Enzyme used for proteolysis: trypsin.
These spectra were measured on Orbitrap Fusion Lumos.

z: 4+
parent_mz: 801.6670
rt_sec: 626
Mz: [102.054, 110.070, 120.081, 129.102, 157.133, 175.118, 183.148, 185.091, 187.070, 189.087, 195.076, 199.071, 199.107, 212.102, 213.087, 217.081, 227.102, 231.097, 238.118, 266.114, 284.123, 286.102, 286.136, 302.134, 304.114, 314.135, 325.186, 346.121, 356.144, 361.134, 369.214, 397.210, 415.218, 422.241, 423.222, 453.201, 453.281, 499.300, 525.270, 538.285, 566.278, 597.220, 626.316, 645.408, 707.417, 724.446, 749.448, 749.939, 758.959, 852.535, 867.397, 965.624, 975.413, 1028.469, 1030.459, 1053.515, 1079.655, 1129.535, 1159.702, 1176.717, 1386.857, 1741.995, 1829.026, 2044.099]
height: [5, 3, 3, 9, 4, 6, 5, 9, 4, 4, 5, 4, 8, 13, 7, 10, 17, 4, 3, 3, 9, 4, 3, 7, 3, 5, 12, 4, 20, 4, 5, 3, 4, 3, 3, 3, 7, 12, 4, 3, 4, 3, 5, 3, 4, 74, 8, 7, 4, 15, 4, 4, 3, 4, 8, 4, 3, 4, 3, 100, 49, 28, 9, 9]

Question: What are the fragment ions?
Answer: 175.118 = y1 +R, 499.300 = y4 +PNL, 724.446 = y6 +PK, 852.535 = y7 +K, 965.624 = y8 +L, 1176.717 = y10 +PN, 645.408 = y11^2+ +L, 1386.857 = y12 +P, 1741.995 = y15 +PEE, 1829.026 = y16 +S, 231.097 = b2 +ET, 302.134 = b3 +A, 415.218 = b4 +I, 707.417 = y6-17, 1159.702 = y10-17, 749.448 = y13-18^2+, 749.939 = y13-17^2+, 213.087 = b2-18, 284.123 = b3-18, 397.210 = b4-18, 525.270 = b5-18, 626.316 = b6-18, 102.054 = a1, 185.091 = int SP, 189.087 = int SE-28, 199.071 = int SE-18, 199.107 = int PE-28, 212.102 = int PN, 217.081 = int SE, 227.102 = int PE, 286.102 = int SES-18, 304.114 = int SES, 314.135 = int ESP, 325.186 = int LPN, 346.121 = int TED, 356.144 = int PEE, 422.241 = int PLPN, 453.201 = int PEEP, 453.281 = int PNLK, 566.278 = int PEEPL

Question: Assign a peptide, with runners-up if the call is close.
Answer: ETAIQTEDSAISESPEEPLPNLKPKPNLR
Confidence in the match: firm, 99%

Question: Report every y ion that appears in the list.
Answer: y1, y4, y6, y7, y8, y10, y11, y12, y15 and y16.

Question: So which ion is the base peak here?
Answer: The peak at m/z 1176.717 comes from y10, that is, the last 10 residues (PNLKPKPNLR), charge 1+.